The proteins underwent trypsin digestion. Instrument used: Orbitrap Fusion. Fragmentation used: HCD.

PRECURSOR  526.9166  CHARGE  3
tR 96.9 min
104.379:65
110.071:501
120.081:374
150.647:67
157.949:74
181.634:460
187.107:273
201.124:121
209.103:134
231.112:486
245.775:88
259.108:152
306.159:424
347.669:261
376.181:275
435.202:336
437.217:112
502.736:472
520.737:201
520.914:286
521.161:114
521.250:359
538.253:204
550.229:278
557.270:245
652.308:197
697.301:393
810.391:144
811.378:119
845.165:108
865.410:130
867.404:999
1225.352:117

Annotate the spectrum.
* 306.16 = y2
* 435.20 = y3
* 550.23 = y4
* 697.30 = y5
* 810.39 = y6
* 867.40 = y7
* 502.74 = y8++
* 538.25 = y9++
* 652.31 = y11++
* 209.10 = y3-H2O++
* 259.11 = b2-NH3
* 557.27 = b5-H2O
* 347.67 = b6-H2O++
* 376.18 = b7-H2O++
* 520.91 = p-H2O+++
* 437.22 = internal DIAH
* 110.07 = immonium H
* 120.08 = immonium F
* 521.25 = p-H2O+++ M+1

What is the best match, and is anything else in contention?
1) QFDIAHGLFDEMR 0.99

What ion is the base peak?
m/z 867.404 is y7: the last 7 residues (GLFDEMR), charge 1+.

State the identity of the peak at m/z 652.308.
The peak at m/z 652.308 comes from y11++, that is, the last 11 residues (DIAHGLFDEMR), charge 2+.

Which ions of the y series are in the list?
y2, y3, y4, y5, y6, y7, y8, y9 and y11.